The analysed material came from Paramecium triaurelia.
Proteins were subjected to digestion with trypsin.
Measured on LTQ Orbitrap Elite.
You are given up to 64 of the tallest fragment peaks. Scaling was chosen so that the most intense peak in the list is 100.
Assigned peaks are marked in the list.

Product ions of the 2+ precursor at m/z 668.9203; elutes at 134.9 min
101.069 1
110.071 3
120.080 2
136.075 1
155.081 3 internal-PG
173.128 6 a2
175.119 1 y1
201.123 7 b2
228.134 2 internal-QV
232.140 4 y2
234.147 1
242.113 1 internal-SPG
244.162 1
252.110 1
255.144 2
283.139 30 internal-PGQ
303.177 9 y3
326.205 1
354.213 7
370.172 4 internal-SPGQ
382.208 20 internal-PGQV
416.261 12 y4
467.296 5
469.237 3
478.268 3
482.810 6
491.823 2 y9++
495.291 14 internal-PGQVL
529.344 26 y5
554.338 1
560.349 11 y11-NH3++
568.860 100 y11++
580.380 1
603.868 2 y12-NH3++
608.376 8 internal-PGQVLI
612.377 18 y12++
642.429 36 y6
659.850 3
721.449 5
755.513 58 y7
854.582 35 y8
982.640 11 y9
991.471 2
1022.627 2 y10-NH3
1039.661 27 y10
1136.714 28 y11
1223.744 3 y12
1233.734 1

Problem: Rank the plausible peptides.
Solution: ISPGQVLILLAGR (prob. 0.99)

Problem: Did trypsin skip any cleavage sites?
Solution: None were missed.

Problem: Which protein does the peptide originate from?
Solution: 60S ribosomal protein L6 (POCTA_138.1.T0090155, A0A8S1S9Z6, Paramecium octaurelia), residues 38 to 50 (shared; other genes: 2).

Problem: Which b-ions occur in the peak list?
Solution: b2.